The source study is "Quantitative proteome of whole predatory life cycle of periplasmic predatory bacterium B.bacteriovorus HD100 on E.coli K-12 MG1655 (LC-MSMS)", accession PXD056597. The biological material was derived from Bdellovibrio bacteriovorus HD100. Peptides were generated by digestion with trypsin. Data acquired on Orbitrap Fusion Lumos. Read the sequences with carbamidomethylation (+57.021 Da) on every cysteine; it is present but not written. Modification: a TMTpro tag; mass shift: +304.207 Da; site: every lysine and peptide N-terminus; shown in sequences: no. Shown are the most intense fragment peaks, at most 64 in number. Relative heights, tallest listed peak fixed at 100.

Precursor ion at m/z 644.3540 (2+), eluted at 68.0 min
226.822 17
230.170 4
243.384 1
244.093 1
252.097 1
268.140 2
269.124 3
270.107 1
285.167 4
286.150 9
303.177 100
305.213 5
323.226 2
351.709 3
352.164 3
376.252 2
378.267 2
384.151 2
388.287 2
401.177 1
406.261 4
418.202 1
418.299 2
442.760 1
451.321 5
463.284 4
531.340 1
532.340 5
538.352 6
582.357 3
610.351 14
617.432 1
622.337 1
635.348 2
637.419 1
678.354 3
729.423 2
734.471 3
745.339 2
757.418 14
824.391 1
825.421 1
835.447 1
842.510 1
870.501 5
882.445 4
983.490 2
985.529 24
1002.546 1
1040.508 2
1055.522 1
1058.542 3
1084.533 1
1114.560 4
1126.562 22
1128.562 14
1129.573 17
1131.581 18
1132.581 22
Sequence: TGFFLDQR, probability 99%
Mods: only the fixed ones
Chemical formula: C53[13C]7H91N13[15N]2O16
Theoretical neutral mass: 1286.6944 Da
Precursor error: -0.7 ppm
Bond coverage: 6 of 7
Protein: Putative methyltransferase (Bd0926, Q6MPD1)
Taxon: Bdellovibrio bacteriovorus
Observed mass: 1286.693 Da
Order taken from the database: Q7-R8
Peak annotations:
| m/z | ion |
|---|---|
| 244.093 | internal DQ |
| 285.167 | y2-H2O+ |
| 286.150 | y2-NH3+ |
| 303.177 | y2+ |
| 305.213 | tag ion |
| 352.164 | internal GFF |
| 378.267 | a1+ |
| 401.177 | y3-NH3+ |
| 406.261 | b1+ |
| 418.202 | y3+ |
| 463.284 | b2+ |
| 582.357 | a3+ |
| 610.351 | b3+ |
| 635.348 | precursor-H2O++ |
| 678.354 | y5+ |
| 729.423 | a4+ |
| 757.418 | b4+ |
| 825.421 | y6+ |
| 842.510 | a5+ |
| 870.501 | b5+ |
| 882.445 | y7+ |
| 985.529 | b6+ |